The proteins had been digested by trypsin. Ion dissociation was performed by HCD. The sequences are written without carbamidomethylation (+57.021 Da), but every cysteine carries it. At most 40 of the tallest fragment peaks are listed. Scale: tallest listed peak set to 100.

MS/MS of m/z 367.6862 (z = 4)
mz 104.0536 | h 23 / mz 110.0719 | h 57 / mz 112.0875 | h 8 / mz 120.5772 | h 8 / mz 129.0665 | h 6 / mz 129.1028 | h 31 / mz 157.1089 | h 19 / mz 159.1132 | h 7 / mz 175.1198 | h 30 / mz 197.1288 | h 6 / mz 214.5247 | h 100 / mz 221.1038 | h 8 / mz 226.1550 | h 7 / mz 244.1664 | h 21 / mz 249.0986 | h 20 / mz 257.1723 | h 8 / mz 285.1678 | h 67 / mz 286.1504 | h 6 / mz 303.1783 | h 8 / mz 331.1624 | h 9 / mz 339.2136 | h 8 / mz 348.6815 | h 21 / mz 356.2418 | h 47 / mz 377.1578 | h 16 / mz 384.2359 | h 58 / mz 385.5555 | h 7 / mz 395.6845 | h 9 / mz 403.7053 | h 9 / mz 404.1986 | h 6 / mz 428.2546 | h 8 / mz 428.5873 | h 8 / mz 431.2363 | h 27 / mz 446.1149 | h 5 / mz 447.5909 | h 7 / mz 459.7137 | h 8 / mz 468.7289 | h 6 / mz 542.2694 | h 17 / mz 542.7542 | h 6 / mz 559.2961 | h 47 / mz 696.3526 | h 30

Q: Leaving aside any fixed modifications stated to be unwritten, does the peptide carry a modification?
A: No.

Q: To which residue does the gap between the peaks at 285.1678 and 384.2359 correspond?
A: Peak-to-peak difference 99.0681; matches valine (V), residue mass 99.0684.

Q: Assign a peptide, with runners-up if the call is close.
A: RQVMEQHQQQR
Reliability: very high

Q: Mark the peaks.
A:
| m/z | ion |
|---|---|
| 285.1678 | b2 |
| 384.2359 | b3 |
| 110.0719 | immonium H |
| 559.2961 | y4 |
| 356.2418 | a3 |
| 175.1198 | y1 |
| 696.3526 | y5 |
| 431.2363 | y3 |
| 104.0536 | immonium M |
| 348.6815 | y5(2+) |
| 157.1089 | y1-18 |
| 542.2694 | y4-17 |
| 303.1783 | y2 |
| 257.1723 | a2 |
| 112.0875 | immonium R-17 |
| 286.1504 | y2-17 |
| 404.1986 | y6-17(2+) |
| 542.7542 | y8(2+) |

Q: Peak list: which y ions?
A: y1, y2, y3, y4, y5 and y8.